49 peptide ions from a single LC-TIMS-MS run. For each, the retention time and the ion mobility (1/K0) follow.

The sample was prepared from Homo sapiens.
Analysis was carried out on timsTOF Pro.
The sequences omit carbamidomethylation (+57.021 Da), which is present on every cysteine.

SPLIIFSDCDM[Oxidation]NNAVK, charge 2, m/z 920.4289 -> 1/K0 1.143, RT 65.9 min
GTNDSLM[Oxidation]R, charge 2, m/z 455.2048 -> 1/K0 0.783, RT 7.2 min
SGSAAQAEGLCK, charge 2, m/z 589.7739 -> 1/K0 0.890, RT 20.5 min
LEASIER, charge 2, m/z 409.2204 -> 1/K0 0.760, RT 25.4 min
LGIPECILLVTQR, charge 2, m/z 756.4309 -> 1/K0 1.017, RT 84.3 min
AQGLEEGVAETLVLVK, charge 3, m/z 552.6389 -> 1/K0 0.862, RT 79.5 min
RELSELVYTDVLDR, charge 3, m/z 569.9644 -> 1/K0 0.804, RT 66.6 min
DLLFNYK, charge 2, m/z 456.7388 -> 1/K0 0.795, RT 59.6 min
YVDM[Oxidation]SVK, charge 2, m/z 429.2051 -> 1/K0 0.783, RT 16.1 min
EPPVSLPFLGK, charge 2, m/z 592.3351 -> 1/K0 0.905, RT 76.5 min
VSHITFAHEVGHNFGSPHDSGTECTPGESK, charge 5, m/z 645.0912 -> 1/K0 0.943, RT 36.3 min
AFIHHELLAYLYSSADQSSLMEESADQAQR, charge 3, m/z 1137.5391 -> 1/K0 1.115, RT 80.2 min
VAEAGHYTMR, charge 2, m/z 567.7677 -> 1/K0 0.918, RT 19.7 min
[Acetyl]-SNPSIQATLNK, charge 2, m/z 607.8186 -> 1/K0 0.930, RT 44.5 min
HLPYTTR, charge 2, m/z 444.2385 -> 1/K0 0.802, RT 18.4 min
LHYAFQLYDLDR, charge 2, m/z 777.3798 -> 1/K0 1.067, RT 65.9 min
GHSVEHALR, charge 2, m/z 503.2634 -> 1/K0 0.839, RT 0.5 min
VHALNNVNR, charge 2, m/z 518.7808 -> 1/K0 0.842, RT 13.8 min
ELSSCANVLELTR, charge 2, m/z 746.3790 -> 1/K0 1.012, RT 59.3 min
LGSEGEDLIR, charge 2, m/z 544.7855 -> 1/K0 0.855, RT 74.3 min
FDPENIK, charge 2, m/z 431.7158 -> 1/K0 0.794, RT 33.9 min
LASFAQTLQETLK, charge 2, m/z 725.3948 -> 1/K0 1.039, RT 74.5 min
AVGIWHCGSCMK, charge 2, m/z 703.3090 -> 1/K0 0.990, RT 35.1 min
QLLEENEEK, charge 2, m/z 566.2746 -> 1/K0 0.932, RT 26.2 min
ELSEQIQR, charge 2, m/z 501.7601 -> 1/K0 0.835, RT 26.0 min
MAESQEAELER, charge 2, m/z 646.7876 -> 1/K0 0.926, RT 29.0 min
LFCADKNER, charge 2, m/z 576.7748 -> 1/K0 0.934, RT 18.4 min
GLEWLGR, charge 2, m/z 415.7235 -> 1/K0 0.760, RT 52.6 min
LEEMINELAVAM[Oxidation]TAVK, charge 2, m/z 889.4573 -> 1/K0 1.111, RT 75.0 min
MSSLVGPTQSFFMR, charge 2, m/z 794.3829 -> 1/K0 1.050, RT 74.5 min
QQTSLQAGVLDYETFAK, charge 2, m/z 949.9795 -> 1/K0 1.177, RT 69.7 min
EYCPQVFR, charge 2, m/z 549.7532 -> 1/K0 0.884, RT 40.6 min
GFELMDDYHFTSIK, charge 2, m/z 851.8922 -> 1/K0 1.116, RT 71.5 min
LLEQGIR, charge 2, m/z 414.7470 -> 1/K0 0.783, RT 32.8 min
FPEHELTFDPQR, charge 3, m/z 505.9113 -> 1/K0 0.795, RT 48.6 min
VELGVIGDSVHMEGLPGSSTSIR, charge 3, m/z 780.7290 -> 1/K0 0.941, RT 73.5 min
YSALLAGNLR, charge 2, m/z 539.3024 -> 1/K0 0.849, RT 49.6 min
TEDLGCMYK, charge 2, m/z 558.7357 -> 1/K0 0.876, RT 35.9 min
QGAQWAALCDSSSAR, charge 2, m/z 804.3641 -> 1/K0 1.035, RT 44.2 min
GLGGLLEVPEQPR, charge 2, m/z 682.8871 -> 1/K0 0.970, RT 65.5 min
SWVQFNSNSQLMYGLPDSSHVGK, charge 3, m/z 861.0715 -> 1/K0 0.997, RT 73.7 min
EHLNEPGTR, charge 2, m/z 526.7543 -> 1/K0 0.839, RT 12.1 min
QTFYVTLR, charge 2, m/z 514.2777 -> 1/K0 0.867, RT 51.6 min
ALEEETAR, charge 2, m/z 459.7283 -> 1/K0 0.804, RT 17.0 min
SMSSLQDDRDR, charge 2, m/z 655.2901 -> 1/K0 0.955, RT 18.7 min
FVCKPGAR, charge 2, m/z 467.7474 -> 1/K0 0.810, RT 11.9 min
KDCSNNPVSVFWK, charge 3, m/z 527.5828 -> 1/K0 0.770, RT 56.3 min
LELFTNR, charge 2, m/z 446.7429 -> 1/K0 0.821, RT 46.1 min
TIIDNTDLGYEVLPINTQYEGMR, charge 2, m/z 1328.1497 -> 1/K0 1.314, RT 88.2 min